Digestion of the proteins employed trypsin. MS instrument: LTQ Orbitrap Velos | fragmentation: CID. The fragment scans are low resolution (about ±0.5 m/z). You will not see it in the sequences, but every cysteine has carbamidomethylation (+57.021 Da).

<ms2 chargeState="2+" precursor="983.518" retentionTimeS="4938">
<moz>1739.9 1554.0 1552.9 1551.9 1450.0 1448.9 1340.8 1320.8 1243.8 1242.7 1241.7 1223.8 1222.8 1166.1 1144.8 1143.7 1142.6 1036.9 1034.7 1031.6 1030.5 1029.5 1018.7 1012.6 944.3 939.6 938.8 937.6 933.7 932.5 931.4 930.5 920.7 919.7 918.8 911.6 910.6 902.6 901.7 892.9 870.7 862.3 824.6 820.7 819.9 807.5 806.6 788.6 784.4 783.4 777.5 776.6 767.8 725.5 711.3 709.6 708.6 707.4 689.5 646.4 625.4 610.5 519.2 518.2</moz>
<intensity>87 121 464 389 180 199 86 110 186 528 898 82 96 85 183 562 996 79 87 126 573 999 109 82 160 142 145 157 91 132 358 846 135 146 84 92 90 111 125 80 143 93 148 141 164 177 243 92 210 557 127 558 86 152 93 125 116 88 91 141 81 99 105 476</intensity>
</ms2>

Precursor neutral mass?
1965.021 Da, where the mass equals 2 times (m/z − 1.00728).

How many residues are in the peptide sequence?
18 residues long.

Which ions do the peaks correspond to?
ion	m/z
y5	518.2
y6 +Q	646.4
y7 +H	783.4
y8 +F	930.5
y9 +V	1029.5
y10 +I	1142.6
y11 +V	1241.7
y12 +V	1340.8
y14 +PN	1551.9
y14(2+)	776.6
y15(2+) +S	819.9
y16 +T	1739.9
y16(2+)	870.7
b7	725.5
b8 +V	824.6
b9 +I	937.6
b10 +V	1036.9
b12 +FH	1320.8
b13 +Q	1448.9
b16(2+) +PNC	910.6
b7-H2O	707.4
b7-NH3	708.6
b8-H2O	806.6
b9-H2O	919.7
b10-H2O	1018.7
y5 isotope	519.2
y7 isotope	784.4
y8 isotope	931.4
y9 isotope	1030.5
y10 isotope	1143.7
y11 isotope	1242.7
b13 isotope	1450.0
y14 isotope	1552.9

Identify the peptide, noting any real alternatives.
ILTSPNVVIVFHQPNCGA - 0.99

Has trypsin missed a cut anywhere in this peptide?
No site was missed.

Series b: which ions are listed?
b7, b8, b9, b10, b12, b13 and b16.